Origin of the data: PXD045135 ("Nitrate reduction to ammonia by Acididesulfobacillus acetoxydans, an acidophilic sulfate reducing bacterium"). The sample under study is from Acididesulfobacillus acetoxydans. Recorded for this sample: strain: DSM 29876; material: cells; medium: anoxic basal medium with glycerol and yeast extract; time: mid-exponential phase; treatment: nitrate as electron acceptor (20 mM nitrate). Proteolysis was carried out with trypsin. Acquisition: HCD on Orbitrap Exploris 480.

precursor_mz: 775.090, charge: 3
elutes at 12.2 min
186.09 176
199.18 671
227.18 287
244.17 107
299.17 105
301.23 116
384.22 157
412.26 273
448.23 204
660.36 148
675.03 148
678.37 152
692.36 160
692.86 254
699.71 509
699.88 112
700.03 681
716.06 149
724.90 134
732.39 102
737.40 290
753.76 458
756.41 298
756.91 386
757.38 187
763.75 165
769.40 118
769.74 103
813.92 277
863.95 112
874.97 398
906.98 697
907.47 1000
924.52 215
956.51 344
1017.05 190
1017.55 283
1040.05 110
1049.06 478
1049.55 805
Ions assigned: a2 = 199.18 | b2 = 227.18 | internal LGQ = 299.17 | y4-64 = 384.22 | b4 = 412.26 | y4 = 448.23 | y13-64^2+ = 660.36 | y13^2+ = 692.36 | y13^2+ iso1 = 692.86 | y21^3+ = 737.40 | p-64^3+ = 753.76 | y14^2+ = 756.41 | y14^2+ iso1 = 756.91 | y15^2+ = 813.92 | y17-64^2+ = 874.97 | y17^2+ = 906.98 | y17^2+ iso1 = 907.47 | y18^2+ = 956.51 | y20-18^2+ = 1040.05
Proposed peptides:
- LLGQVSVDKPSSDRPPKAPGM[Oxidation]K: 0.90
Modifications: oxidation on M21
Calculated monoisotopic mass: 2322.2366 Da
Matched intensity: 56%
Bond coverage: 8 of 21
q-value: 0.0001
Precursor neutral mass: 2322.248 Da
Residues the ladder does not order: G3-Q4, S6-V7, P10-A18, P19-K22